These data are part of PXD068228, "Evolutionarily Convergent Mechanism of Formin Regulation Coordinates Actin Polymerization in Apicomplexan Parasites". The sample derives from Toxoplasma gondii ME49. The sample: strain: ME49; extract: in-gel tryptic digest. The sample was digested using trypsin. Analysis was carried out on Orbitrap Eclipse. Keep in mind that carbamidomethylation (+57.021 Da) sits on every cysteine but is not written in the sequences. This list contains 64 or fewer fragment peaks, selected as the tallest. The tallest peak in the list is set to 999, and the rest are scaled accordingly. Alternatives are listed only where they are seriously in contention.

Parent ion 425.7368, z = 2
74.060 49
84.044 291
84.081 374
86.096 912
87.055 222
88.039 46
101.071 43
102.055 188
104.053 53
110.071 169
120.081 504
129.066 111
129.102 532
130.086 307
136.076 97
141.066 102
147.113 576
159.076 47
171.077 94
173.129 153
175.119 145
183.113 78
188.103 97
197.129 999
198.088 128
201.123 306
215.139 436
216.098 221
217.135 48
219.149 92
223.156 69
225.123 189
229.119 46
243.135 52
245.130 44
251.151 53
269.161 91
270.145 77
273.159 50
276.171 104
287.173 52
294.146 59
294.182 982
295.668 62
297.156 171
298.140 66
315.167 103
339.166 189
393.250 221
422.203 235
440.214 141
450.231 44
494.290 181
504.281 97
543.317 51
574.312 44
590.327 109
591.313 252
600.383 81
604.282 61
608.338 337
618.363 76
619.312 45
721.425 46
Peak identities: 74.060 imm(T) | 84.044 imm(E-H2O) | 84.081 imm(K-NH3) | 86.096 imm(L/I) | 87.055 imm(N) | 102.055 a(1) | 120.081 imm(F) | 129.102 y(1)-H2O | 130.086 y(1)-NH3 | 147.113 y(1) | 173.129 internal TV-CO | 183.113 internal TV-H2O | 188.103 internal NT-CO | 198.088 internal NT-H2O | 201.123 internal TV | 215.139 a(2) | 216.098 internal NT | 225.123 b(2)-H2O | 243.135 b(2) | 276.171 y(2)-H2O | 294.182 y(2) | 295.668 y(5)-H2O++ | 297.156 internal NTV-H2O | 315.167 internal NTV | 339.166 b(3)-H2O | 393.250 y(3) | 440.214 b(4)-H2O | 590.327 y(5)-H2O | 591.313 y(5)-NH3 | 608.338 y(5) | 721.425 y(6)
Leading candidate: ELNTVFK, 0.99
Modifications: none | Elemental formula: C39H63N9O12 | Error: -0.7 ppm | Intensity explained: 70% | Bonds covered: 5 of 6 | Source protein: Uncharacterized protein (TGME49_257430, A0A125YXV7) | Position in protein: 2021-2027 | Observed mass: 849.459 Da